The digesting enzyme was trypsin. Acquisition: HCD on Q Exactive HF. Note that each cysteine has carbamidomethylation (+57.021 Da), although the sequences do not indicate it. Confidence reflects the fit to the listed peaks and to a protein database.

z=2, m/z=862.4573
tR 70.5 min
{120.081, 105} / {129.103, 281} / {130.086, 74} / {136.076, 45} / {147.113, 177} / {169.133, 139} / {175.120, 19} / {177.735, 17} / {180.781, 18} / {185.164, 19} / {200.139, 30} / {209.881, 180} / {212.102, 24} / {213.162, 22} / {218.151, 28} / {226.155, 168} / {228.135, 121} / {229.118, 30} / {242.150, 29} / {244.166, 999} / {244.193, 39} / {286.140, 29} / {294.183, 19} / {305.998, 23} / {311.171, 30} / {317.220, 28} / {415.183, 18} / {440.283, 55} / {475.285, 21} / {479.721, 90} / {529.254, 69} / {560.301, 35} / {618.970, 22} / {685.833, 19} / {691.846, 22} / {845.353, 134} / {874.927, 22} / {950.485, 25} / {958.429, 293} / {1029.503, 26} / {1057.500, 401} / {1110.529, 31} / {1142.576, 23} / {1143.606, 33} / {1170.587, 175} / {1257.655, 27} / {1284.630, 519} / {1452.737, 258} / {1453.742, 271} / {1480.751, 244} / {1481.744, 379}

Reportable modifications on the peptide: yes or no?
Yes. The peptide carries the following: acetylation on the N-terminus.

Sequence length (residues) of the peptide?
14 amino acid residues.

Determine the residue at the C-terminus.
Lysine (K).

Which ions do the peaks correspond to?
147.113 y1 +K
244.166 y2 +P
440.283 y4 +PV
845.353 b6
958.429 b7 +L
479.721 b7++
1057.500 b8 +V
529.254 b8++
1170.587 b9 +L
1284.630 b10 +N
1480.751 b12 +PV
129.103 y1-H2O
130.086 y1-NH3
226.155 y2-H2O
1029.503 a8
185.164 int. LV-CO
200.139 int. LN-CO
212.102 int. NP
213.162 int. LV
228.135 int. LN
294.183 int. PVP
311.171 int. NPV
1481.744 b12 M+1

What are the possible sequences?
(ac)-MQEREELVLNPVPK, 0.99

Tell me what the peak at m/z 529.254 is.
The signal at m/z 529.254 is annotated b8++: the first 8 residues (MQEREELV), charge 2+.

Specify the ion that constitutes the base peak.
The peak at m/z 244.166 belongs to y2, i.e. the last 2 residues (PK), charge 1+.